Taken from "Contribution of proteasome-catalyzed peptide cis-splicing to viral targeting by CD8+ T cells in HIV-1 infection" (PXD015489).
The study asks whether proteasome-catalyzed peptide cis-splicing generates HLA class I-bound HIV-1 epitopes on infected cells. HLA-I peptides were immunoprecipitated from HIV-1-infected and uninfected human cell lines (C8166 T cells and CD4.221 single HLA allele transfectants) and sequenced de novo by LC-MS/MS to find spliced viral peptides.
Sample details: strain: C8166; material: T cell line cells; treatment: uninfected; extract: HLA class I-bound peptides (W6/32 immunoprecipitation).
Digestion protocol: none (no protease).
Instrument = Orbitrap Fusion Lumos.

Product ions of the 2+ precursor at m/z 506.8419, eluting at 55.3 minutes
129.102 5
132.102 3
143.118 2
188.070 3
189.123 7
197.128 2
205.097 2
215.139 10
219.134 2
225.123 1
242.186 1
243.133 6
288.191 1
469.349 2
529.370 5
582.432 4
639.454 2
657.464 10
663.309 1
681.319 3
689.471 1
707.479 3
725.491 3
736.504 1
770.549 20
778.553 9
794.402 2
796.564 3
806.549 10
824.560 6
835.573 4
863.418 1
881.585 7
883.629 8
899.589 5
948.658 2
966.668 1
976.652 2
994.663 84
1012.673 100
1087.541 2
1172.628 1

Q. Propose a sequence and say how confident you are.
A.
  ELLKKLVGL	0.99

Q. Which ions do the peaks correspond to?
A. precursor 1012.673, y7 770.549, b7-H2O 806.549, y6 657.464, a2 215.139, y8 883.629, y2 189.123, b8 881.585, b7 824.560, b2 243.133, y5 529.370, y1 132.102, b6 725.491, b6-H2O 707.479, a7 796.564, internal KKLV 469.349, b2-H2O 225.123, y3 288.191

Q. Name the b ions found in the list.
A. b2, b6, b7 and b8.